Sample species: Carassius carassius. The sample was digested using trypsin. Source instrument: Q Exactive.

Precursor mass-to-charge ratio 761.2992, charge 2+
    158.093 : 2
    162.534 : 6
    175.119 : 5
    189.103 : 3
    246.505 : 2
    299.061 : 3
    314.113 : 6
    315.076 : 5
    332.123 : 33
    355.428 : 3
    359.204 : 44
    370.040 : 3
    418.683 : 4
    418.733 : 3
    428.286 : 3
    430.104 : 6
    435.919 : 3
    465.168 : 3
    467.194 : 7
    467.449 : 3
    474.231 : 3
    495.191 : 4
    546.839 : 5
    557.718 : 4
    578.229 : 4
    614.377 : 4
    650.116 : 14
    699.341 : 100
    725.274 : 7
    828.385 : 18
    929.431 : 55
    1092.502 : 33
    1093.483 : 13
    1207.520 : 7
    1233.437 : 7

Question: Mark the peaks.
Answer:
* 699.341 = y6
* 929.431 = y8
* 359.204 = y3
* 1092.502 = y9
* 332.123 = b3-H3PO4
* 828.385 = y7
* 725.274 = b6-H3PO4
* 1207.520 = y10
* 430.104 = b3
* 315.076 = b2
* 175.119 = y1
* 495.191 = b4-H3PO4
* 474.231 = y4
* 158.093 = y1-NH3

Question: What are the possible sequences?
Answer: S(+79.97)FDYTEPQDPSR
Probability correct: 0.99
Not ruled out: nothing close

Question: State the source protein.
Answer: Microtubule-associated protein (LOC113046791, A0A6P6JUL3, Carassius auratus), residues 270 to 281; it is shared, with other genes numbering 1.

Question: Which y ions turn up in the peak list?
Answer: y1, y3, y4, y6, y7, y8, y9 and y10.